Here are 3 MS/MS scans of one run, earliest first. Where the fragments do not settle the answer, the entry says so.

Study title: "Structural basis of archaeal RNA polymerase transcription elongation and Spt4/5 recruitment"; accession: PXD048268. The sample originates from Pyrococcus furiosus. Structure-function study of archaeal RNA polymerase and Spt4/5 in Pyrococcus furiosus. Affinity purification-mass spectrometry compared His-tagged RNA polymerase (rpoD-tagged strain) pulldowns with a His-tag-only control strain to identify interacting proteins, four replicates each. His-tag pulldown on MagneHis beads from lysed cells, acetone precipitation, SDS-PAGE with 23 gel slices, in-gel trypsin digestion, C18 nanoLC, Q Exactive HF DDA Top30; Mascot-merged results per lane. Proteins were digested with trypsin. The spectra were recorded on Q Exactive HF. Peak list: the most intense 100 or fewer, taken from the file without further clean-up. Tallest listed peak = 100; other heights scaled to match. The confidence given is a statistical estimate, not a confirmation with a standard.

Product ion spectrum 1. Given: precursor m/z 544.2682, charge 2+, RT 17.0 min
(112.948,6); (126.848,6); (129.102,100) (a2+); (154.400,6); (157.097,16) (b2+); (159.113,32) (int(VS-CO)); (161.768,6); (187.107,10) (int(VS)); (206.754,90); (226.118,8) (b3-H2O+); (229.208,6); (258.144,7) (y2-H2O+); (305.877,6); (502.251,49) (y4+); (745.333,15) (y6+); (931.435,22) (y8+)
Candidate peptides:
#1 GVSVENPEEK (high, 90%)
Calculated mass: 1086.5193 Da | Error: +2.3 ppm | Intensity explained: 67% | Cleavages seen: 3 of 9 | Protein match: non-specific serine/threonine protein kinase (PFDSM3638_07980, A0A5C0XTL2) | Stretches of unproven order: G1-V2, S3-V4, E5-N6, P7-K10

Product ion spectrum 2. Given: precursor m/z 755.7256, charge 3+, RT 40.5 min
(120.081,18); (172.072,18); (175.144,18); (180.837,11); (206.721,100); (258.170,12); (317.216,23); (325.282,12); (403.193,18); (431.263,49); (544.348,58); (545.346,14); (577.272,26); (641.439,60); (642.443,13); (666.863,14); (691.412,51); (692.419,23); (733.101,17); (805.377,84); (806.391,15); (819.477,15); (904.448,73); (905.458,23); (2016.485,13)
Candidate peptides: no peptide assigned

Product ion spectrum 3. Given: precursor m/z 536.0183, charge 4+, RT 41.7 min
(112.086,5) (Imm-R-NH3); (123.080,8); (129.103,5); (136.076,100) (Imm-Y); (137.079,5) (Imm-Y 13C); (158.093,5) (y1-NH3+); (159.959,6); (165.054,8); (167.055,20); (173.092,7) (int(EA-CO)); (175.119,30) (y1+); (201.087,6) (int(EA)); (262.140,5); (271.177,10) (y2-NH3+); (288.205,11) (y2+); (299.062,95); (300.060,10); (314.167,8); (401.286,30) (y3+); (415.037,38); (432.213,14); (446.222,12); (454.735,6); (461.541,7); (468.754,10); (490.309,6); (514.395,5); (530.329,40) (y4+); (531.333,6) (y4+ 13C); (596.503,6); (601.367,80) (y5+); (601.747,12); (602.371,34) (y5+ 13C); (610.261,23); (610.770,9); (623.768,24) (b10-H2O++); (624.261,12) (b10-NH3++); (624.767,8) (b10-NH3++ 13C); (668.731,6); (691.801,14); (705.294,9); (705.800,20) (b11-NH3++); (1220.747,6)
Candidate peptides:
#1 QEDERKDEAYYIAEILR (high, 90%)
Calculated mass: 2140.0437 Da | Error: +0.2 ppm | Intensity explained: 55% | Cleavages seen: 5 of 16 | Protein match: Solute-binding protein family 5 domain-containing protein (PF0190, Q8U499) | Stretches of unproven order: Q1-I12